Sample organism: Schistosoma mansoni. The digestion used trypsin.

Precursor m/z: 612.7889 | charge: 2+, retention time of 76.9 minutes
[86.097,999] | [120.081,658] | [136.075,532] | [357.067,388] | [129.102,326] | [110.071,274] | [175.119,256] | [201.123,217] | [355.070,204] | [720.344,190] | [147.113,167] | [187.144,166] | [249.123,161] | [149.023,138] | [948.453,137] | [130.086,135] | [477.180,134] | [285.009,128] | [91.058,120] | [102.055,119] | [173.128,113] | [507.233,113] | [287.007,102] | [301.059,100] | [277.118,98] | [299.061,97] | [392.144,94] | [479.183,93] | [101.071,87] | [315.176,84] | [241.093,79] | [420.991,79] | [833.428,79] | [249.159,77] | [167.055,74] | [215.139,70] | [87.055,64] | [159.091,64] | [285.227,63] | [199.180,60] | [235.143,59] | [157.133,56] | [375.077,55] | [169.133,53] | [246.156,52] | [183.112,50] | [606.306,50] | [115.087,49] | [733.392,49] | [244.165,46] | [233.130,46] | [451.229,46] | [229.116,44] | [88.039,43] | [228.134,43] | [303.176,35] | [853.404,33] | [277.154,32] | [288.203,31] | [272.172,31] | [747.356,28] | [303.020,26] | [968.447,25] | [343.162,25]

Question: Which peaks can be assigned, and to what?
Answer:
y1: 175.12
y4: 507.23
y5: 606.31
y6: 720.34
y7: 833.43
y8: 948.45
b2: 277.12
b3: 392.14
a2: 249.12
internal DIN: 343.16
imm(L/I): 86.10
imm(N): 87.06
imm(D): 88.04
imm(E): 102.06
imm(F): 120.08

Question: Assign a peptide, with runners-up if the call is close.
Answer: FEDINVSNMR
How sure: 99%

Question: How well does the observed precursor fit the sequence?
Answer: Calc. m/z 612.7875, error +2.3 ppm.